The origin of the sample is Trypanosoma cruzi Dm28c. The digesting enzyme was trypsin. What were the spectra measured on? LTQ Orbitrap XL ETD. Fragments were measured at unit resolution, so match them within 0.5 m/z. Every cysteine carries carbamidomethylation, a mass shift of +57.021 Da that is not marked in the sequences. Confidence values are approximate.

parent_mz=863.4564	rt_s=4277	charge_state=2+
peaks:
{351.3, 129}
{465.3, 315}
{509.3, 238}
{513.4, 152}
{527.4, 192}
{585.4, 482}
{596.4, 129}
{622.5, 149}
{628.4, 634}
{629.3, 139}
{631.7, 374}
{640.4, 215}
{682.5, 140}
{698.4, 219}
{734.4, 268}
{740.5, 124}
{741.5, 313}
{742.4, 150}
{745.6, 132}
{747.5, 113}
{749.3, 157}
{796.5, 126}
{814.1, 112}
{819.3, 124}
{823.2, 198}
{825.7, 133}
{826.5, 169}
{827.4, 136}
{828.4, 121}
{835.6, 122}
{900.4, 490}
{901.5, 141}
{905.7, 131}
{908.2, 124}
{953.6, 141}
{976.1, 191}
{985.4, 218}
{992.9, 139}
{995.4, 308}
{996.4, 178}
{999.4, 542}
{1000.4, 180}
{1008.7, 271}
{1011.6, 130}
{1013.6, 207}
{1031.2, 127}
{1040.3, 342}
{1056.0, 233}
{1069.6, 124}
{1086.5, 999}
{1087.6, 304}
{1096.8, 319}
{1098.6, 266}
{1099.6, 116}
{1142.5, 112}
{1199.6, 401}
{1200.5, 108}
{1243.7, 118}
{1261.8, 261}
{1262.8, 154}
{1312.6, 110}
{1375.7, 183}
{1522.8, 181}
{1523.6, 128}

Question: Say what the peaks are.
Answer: 351.3 is y3 +FGK, 465.3 is y4 +N, 628.4 is y5 +Y, 741.5 is y6 +I, 999.4 is y8 +EE, 1086.5 is y9 +S, 1199.6 is y10 +L, 1312.6 is y11 +L, 527.4 is b6, 640.4 is b7 +L, 985.4 is b10 +SEE, 1098.6 is b11 +I, 1261.8 is b12 +Y, 1375.7 is b13 +N, 1522.8 is b14 +F, 509.3 is b6-H2O, 622.5 is b7-H2O, 1243.7 is b12-H2O, 629.3 is y5 M+1, 742.4 is y6 M+1, 1000.4 is y8 M+1, 1087.6 is y9 M+1, 1099.6 is b11 M+1, 1200.5 is y10 M+1, 1262.8 is b12 M+1, 1523.6 is b14 M+1

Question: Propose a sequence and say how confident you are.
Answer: AALSALLSEEIYNFGK
Assignment confidence: 99%

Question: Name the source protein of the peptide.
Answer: PCI domain-containing protein (TCDM_05346, V5AZ27), residues 220 to 235.

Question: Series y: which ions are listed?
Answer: y3, y4, y5, y6, y8, y9, y10 and y11.

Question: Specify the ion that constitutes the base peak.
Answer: The ion y9 accounts for m/z 1086.5: the last 9 residues (SEEIYNFGK), charge 1+.

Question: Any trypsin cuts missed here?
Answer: No site was missed.